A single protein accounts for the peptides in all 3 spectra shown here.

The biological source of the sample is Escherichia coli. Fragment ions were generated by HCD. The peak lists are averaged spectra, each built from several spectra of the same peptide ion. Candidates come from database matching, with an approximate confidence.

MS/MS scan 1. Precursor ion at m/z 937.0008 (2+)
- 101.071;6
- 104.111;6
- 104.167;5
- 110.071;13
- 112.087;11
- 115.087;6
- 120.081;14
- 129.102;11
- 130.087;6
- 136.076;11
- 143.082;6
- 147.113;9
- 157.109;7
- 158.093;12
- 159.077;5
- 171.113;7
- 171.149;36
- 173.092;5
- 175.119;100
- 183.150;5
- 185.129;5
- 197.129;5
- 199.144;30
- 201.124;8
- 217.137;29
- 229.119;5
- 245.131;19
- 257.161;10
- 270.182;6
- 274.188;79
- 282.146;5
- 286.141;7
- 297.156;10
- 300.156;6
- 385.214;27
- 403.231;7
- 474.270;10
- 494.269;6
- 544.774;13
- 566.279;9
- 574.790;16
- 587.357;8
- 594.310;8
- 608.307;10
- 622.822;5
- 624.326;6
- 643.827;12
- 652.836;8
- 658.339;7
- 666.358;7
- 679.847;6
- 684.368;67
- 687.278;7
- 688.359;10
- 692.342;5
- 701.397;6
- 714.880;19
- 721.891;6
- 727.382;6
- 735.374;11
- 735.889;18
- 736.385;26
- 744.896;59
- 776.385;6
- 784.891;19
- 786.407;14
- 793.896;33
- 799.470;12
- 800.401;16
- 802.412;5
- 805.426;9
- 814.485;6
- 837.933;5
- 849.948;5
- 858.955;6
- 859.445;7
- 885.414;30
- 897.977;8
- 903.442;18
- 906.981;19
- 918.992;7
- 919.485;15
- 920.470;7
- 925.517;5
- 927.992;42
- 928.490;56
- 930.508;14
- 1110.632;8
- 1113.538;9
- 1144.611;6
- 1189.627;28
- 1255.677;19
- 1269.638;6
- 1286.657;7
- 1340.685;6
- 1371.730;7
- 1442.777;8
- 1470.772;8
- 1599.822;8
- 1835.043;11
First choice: VVADIAGVPAQINIAEVR with a potassium ion in place of a proton (+37.956 Da) (unlocalised)
Certainty: near certain
Peak annotations:
mz,ion
175.119,y1
274.188,y2
403.231,y3
474.270,y4
587.357,y5
701.397,y6
814.485,y7
1110.632,y10
802.412,y15++
837.933,y16++
199.144,b2
270.182,b3
1286.657,b13
1470.772,b15
1599.822,b16
157.109,y1-H2O
158.093,y1-NH3
257.161,y2-NH3
385.214,y3-H2O
684.368,y6-NH3
925.517,y8-NH3
793.896,y15-NH3++
1269.638,b13-NH3
171.149,a2
1442.777,a15
927.992,parent-H2O++
928.490,parent-NH3++
171.113,int(VA)
185.129,int(IA)
197.129,int(VP)
201.124,int(EV-CO)
229.119,int(EV)
282.146,int(AEV-H2O)
297.156,int(PAQ)
300.156,int(AEV)
101.071,Q immonium
112.087,R-NH3 immonium

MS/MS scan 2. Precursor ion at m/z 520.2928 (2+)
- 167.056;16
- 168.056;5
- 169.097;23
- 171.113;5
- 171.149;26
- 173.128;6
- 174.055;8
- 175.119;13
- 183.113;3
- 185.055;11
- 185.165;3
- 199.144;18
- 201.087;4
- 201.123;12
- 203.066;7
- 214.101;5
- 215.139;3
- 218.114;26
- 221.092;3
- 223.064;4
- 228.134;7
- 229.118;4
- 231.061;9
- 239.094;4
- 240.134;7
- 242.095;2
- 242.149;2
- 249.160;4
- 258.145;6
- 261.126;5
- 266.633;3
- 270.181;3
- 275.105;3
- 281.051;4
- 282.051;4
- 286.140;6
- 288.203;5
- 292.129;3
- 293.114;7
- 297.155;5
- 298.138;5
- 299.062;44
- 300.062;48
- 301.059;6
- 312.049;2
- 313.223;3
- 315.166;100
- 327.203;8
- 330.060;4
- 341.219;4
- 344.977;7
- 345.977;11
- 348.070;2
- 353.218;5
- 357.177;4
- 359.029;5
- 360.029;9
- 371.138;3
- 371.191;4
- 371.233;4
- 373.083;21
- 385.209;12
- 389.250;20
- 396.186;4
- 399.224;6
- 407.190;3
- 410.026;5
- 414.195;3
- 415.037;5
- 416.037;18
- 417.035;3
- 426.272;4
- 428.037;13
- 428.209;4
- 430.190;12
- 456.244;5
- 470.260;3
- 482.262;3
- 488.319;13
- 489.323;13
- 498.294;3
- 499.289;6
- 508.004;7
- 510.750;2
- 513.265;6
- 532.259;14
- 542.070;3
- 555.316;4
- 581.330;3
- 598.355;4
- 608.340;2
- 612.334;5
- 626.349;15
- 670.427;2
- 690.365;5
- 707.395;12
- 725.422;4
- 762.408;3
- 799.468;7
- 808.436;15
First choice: VVADIAGVPAQ
Certainty: near certain
Peak annotations:
mz,ion
218.114,y2
315.166,y3
199.144,b2
270.181,b3
385.209,b4
498.294,b5
626.349,b7
725.422,b8
201.087,y2-NH3
297.155,y3-H2O
298.138,y3-NH3
608.340,b7-H2O
171.149,a2
598.355,a7
228.134,int(AGV)
242.149,int(IAG)
286.140,int(VAD)
341.219,int(IAGV)
357.177,int(DIAG)
371.191,int(ADIA)
399.224,int(VADI)

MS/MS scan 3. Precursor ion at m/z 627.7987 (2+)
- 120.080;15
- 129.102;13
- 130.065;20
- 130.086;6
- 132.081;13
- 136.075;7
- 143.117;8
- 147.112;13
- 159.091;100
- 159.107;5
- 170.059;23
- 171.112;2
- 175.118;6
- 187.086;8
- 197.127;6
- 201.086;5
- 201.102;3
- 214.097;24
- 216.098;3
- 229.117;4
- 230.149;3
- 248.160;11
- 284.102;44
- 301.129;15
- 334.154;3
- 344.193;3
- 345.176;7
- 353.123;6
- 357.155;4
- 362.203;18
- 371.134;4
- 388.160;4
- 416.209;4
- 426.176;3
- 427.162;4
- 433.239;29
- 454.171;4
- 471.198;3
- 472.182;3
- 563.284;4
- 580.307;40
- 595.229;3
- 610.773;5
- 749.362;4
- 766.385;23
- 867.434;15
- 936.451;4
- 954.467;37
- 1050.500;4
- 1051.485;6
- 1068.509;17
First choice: WNSTWFANTK
Certainty: near certain
Peak annotations:
mz,ion
147.112,y1
248.160,y2
362.203,y3
433.239,y4
580.307,y5
766.385,y6
867.434,y7
954.467,y8
1068.509,y9
301.129,b2
388.160,b3
129.102,y1-H2O
130.086,y1-NH3
230.149,y2-H2O
344.193,y3-H2O
345.176,y3-NH3
416.209,y4-NH3
563.284,y5-NH3
749.362,y6-NH3
936.451,y8-H2O
1050.500,y9-H2O
1051.485,y9-NH3
284.102,b2-NH3
371.134,b3-NH3
471.198,b4-H2O
472.182,b4-NH3
216.098,int(NT)
334.154,int(WF)
120.080,F immonium
159.091,W immonium

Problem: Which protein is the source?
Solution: Small ribosomal subunit protein uS3 (rpsC, P0A7V3).

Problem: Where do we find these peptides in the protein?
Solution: WNSTWFANTK (18-27), VVADIAGVPAQ (90-100), VVADIAGVPAQINIAEVR (90-107).

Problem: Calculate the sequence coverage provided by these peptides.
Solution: The protein has 233 residues and they cover 28 of them (12%).